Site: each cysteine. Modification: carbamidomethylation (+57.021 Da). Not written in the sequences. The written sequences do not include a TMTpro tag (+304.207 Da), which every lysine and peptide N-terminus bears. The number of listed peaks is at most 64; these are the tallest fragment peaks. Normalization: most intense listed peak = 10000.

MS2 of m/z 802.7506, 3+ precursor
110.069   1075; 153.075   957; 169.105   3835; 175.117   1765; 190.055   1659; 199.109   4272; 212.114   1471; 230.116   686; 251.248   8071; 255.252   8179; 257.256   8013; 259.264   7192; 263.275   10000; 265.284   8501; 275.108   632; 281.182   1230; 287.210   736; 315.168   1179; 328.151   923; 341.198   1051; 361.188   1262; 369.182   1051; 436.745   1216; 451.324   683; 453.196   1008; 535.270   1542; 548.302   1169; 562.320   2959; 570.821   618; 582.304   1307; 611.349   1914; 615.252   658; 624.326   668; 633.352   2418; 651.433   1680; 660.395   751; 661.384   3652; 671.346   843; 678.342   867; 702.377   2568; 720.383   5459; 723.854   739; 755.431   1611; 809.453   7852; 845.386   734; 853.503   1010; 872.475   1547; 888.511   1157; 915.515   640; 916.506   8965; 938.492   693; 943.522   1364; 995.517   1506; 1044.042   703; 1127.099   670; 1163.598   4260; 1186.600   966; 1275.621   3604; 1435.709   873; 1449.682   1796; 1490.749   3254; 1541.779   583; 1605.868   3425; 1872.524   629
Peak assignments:
175.12  y1
328.15  internal-PET
562.32  b2
582.30  y11(2+)
611.35  y5
633.35  b3
702.38  b4-H2O
720.38  b4
809.45  y7
888.51  a6
916.51  b6
938.49  y8
995.52  y9
1163.60  y11
1490.75  y14
Suggested sequence: EQASPVPETPAGEPTPELPR
ID confidence: 0.99
Modifications: only the fixed ones; Molecular formula: C99[13C]7H169N25[15N]2O36; Calculated mass: 2405.2399 Da; Mass error: -4.1 ppm; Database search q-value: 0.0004; Protein match: Eukaryotic translation initiation factor 4 gamma, 3 (Eif4g3, A0A8C2N0C6); Protein positions: 378-397; Residues the ladder does not order: E1-Q2, P5-V6, P7-T9, P10-A11, P14-T15, P16-P19

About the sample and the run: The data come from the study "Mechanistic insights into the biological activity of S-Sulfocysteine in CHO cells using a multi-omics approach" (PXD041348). The sample was taken from Cricetulus griseus. Sample details: run type: fraction series; strain: CHO-K1 GS; material: cells; extract: tryptic peptides, high pH reversed-phase fraction; fraction: fraction 1. Protease: trypsin. Mass spectrometer: timsTOF Pro.